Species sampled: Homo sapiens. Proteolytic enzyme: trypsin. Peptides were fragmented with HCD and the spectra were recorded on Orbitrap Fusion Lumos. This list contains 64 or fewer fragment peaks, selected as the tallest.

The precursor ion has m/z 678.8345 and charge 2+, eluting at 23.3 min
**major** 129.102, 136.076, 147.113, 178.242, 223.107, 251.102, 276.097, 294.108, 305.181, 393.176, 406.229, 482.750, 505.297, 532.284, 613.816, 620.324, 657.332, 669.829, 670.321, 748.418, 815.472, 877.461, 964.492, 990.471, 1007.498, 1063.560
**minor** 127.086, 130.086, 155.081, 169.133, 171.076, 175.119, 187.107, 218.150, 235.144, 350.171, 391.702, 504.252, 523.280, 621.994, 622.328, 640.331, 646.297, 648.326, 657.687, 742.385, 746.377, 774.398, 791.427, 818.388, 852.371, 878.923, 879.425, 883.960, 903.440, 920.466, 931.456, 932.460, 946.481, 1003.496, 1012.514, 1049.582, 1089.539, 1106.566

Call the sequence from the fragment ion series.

The precursor at m/z 678.8345 with charge 2+ has a neutral mass of 1355.654 Da.

For the y series, read from the C-terminus and start from water plus a proton (19.018):
y1 147.113: +128.095 = K
y2 218.150: +71.037 = A
y3 305.181: +87.031 = S
y4 406.229: +101.048 = T
y5 505.297: +99.068 = V
y6 620.324: +115.027 = D
y7 748.418: +128.094 = K
y8 877.461: +129.043 = E
y9 964.492: +87.031 = S
y10 1063.560: +99.068 = V
Going from the last y ion to the whole peptide (MH+): 293.10 = a stretch that the mass alone does not identify

Start at 1.007 (a proton) and follow the b series from the N-terminus:
b? 294.108: +293.101 = a stretch that the mass alone does not identify
b? 393.176: +99.068 = V
b? 852.371: +459.195 = a stretch that the mass alone does not identify

From these steps alone: {293.101}VSEKDVTSAK.

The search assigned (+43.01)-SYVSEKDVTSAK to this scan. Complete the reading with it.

(+43.01)-SY accounts for the 293.101 gap (calc. 293.101).
Its calculated mass is 1355.657 Da, and the precursor gives 1355.654.

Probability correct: 90%
Peak assignments: y1-H2O = 129.102, y1-NH3 = 130.086, imm. Y = 136.076, y1 = 147.113, int. VS = 187.107, y2 = 218.150, b2-H2O = 276.097, b2 = 294.108, y3 = 305.181, int. YVS = 350.171, b3 = 393.176, y4 = 406.229, y9++ = 482.750, y5 = 505.297, y10-H2O++ = 523.280, y10++ = 532.284, y11++ = 613.816, y6 = 620.324, parent-H2O++ = 669.829, parent-NH3++ = 670.321, y7 = 748.418, b7 = 852.371, y8 = 877.461, y9-H2O = 946.481, y9 = 964.492, y10 = 1063.560